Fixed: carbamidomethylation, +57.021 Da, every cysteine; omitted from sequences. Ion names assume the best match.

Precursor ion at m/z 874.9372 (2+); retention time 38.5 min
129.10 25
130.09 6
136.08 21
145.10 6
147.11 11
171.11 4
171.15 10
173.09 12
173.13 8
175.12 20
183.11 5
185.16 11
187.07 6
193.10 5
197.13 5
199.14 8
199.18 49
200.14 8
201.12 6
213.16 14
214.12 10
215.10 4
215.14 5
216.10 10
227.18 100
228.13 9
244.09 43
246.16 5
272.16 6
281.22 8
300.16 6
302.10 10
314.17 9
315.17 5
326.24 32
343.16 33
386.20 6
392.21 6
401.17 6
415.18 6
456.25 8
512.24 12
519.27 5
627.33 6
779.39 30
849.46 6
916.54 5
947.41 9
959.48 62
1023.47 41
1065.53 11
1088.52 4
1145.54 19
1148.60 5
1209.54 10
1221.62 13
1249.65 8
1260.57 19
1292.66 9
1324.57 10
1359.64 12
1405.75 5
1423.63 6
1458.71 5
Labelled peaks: {"175.12": "y1", "246.16": "y2", "519.27": "y4", "779.39": "y6", "1023.47": "y8", "512.24": "y8^2", "1209.54": "y10", "1324.57": "y11", "1423.63": "y12", "227.18": "b2", "326.24": "b3", "959.48": "y8-64", "1088.52": "y9-64", "1145.54": "y10-64", "1260.57": "y11-64", "1359.64": "y12-64", "1458.71": "y13-64", "199.18": "a2", "302.10": "int DGE", "314.17": "int VVD", "401.17": "int VDGE", "136.08": "immonium Y"}
Possible peptides: {"ILVVDGEPM[+15.9949]PYCLAR": "99%"}
Mods: oxidation on M9 | Elemental formula: C77H125N19O23S2 | Calculated monoisotopic mass: 1747.8637 Da | Error: -2.2 ppm | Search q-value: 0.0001 | Organism: Aliivibrio salmonicida | Neutral mass: 1747.860 Da | Residues the ladder does not order: G6-E7, P8-M9, P10-Y11, C12-L13

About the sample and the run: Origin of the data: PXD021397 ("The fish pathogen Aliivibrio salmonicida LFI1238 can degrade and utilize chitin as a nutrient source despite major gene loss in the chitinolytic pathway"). Species: Aliivibrio salmonicida LFI1238. Experimental condition: strain: LFI1238; medium: minimal medium with 1% beta-chitin as sole carbon source; time: mid-exponential phase. Proteins were subjected to digestion with trypsin. How were the spectra acquired? On Q Exactive, using HCD.